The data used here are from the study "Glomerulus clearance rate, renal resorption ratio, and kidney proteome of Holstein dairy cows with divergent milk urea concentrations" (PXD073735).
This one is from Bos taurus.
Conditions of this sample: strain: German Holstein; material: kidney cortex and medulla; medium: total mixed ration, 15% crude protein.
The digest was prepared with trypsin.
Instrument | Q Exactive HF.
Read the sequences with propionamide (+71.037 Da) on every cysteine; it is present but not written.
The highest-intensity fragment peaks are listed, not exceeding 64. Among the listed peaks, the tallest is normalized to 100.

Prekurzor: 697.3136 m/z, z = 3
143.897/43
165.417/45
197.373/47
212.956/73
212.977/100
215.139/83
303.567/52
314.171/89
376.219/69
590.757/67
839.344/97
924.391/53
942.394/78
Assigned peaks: 215.139 -> a2 | 314.171 -> b3 | 376.219 -> y4 | 590.757 -> y11++ | 839.344 -> y16++ | 924.391 -> y18++ | 942.394 -> y9
Potential peptides:
1. LEAVSHASDTHCGYGDSAAK (90%)
Modifications: only the fixed ones
Monoisotopic mass: 2088.9171 Da
Precursor mass error: +0.9 ppm
Explained intensity: 60%
Backbone bonds with an ion: 6 of 19
Source protein: Adenylyl cyclase-associated protein 1 (CAP1, Q3SYV4)
Location: 18-37
Species: Bos taurus
Residues whose order the peaks leave open: L1-E2, S5-D9, T10-H11, C12-D16, S17-K20